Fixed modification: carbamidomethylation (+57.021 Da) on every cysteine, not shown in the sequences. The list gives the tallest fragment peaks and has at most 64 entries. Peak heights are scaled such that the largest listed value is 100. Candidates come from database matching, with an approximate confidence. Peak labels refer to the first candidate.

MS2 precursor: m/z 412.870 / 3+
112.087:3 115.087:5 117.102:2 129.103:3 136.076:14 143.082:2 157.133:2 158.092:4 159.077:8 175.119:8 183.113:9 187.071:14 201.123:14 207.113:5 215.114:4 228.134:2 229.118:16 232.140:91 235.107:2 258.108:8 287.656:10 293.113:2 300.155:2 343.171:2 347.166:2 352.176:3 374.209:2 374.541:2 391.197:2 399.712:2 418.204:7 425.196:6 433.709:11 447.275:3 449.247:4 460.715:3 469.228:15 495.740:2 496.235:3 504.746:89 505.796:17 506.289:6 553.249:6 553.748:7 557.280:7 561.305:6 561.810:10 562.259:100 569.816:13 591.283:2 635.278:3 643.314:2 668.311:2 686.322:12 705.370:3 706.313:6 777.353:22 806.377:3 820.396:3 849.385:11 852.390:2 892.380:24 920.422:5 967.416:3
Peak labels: [(175.12, "y1"), (232.14, "y2"), (347.17, "y3"), (418.20, "y4"), (287.66, "y5^2"), (352.18, "y6^2"), (433.71, "y7^2"), (469.23, "y8^2"), (504.75, "y9^2"), (562.26, "y10^2"), (229.12, "b2"), (300.16, "b3"), (158.09, "y1-NH3"), (215.11, "y2-NH3"), (557.28, "y5-NH3"), (686.32, "y6-NH3"), (343.17, "y6-H2O^2"), (849.39, "y7-NH3"), (425.20, "y7-NH3^2"), (920.42, "y8-NH3"), (460.72, "y8-NH3^2"), (495.74, "y9-H2O^2"), (496.24, "y9-NH3^2"), (553.25, "y10-H2O^2"), (553.75, "y10-NH3^2"), (201.12, "a2"), (115.09, "int(AA-CO)"), (143.08, "int(AA)"), (159.08, "int(DA-CO)"), (187.07, "int(DA)"), (207.11, "int(AY-CO)"), (235.11, "int(AY)"), (258.11, "int(DAA)"), (293.11, "int(YE)"), (112.09, "imm(R-NH3)"), (136.08, "imm(Y)")]
Assignment: IDAAYERADGR (99%)
Modifications: none | Calculated mass: 1235.5895 Da | Bond coverage: 10 of 10 | Observed mass: 1235.588 Da | Stretches of unproven order: none

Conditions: Experimental condition: run type: standard. The spectra were recorded with HCD fragmentation. These are synthetic peptides, not a digest.